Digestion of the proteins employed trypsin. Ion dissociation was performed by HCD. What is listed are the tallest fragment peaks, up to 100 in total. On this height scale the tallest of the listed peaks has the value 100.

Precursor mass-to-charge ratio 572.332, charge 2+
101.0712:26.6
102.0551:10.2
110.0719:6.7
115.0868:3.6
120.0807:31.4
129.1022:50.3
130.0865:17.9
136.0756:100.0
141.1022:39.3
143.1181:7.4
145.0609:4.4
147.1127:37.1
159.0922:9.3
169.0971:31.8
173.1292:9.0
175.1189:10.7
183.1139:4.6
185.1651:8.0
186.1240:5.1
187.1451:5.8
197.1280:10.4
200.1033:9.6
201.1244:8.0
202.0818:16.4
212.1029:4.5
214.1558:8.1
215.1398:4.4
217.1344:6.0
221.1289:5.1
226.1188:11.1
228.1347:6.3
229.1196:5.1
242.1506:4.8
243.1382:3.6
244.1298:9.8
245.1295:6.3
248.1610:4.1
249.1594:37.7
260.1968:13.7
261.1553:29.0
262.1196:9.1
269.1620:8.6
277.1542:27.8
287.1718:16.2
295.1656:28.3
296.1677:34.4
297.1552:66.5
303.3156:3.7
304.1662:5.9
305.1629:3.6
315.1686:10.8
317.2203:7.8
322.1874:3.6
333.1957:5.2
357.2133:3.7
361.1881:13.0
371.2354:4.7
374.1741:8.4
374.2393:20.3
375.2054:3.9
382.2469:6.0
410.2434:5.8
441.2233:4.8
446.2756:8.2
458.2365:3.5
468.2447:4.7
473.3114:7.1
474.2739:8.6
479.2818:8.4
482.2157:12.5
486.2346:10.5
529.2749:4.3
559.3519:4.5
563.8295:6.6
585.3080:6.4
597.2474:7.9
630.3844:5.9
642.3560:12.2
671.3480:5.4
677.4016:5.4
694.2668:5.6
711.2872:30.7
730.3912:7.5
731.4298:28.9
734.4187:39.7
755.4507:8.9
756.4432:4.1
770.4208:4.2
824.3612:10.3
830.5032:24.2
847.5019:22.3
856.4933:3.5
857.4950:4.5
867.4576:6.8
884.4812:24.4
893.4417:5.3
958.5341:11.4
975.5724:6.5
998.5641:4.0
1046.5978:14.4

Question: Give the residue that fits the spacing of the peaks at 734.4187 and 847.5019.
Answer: The peaks are 113.0832 apart, matching leucine or isoleucine (L/I) with residue mass 113.0841.

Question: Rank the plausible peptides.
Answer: PAQIGGFVLNK - 0.99

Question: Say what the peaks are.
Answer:
| m/z | ion |
|---|---|
| 101.07 | Imm-Q |
| 120.08 | Imm-F |
| 129.10 | y(1)-H2O |
| 130.09 | y(1)-NH3 |
| 141.10 | a(2) |
| 147.11 | y(1) |
| 169.10 | b(2) |
| 228.13 | IGG internal |
| 244.13 | y(2)-NH3 |
| 261.16 | y(2) |
| 262.12 | GGF internal |
| 269.16 | a(3) |
| 297.16 | b(3) |
| 304.17 | GFV internal |
| 357.21 | y(3)-NH3 |
| 361.19 | GGFV internal |
| 374.24 | y(3) |
| 375.21 | IGGF internal |
| 382.25 | a(4) |
| 410.24 | b(4) |
| 473.31 | y(4) |
| 474.27 | FVLN internal |
| 671.35 | b(7) |
| 677.40 | y(6) |
| 734.42 | y(7) |
| 770.42 | b(8) |
| 847.50 | y(8) |
| 958.53 | y(9)-NH3 |
| 1046.60 | y(10) |

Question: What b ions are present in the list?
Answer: b2, b3, b4, b7 and b8.

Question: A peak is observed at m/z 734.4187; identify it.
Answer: The peak at m/z 734.4187 belongs to y(7), i.e. the last 7 residues (GGFVLNK), charge 1+.